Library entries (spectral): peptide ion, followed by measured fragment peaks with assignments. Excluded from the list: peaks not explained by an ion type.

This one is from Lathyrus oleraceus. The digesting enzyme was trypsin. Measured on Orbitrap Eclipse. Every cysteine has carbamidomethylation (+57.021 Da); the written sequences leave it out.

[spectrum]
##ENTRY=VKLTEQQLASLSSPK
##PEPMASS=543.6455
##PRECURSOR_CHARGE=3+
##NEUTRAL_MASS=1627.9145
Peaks
689.3821 [1000](y7) 618.3460 [763](y6) 129.1020 [435](y1-H2O) 244.1661 [432](y2) 827.4620 [429](b7) 201.1236 [406](internal SL) 313.1878 [347](y3-H2O) 802.4652 [321](y8) 418.2294 [178](y4) 699.4014 [146](b6)
531.3129 [137](y5) 331.1980 [127](y3) 350.2060 [110](b6 2+) 228.1706 [110](b2) 101.0708 [101](Q immonium) 671.3709 [97](y7-H2O) 226.1547 [92](y2-H2O) 414.2348 [91](b7 2+) 940.5437 [89](b8) 147.1127 [87](y1)
810.4305 [81](b7-NH3) 173.1288 [77](internal SL-CO)
Assignment confidence: very high, 99%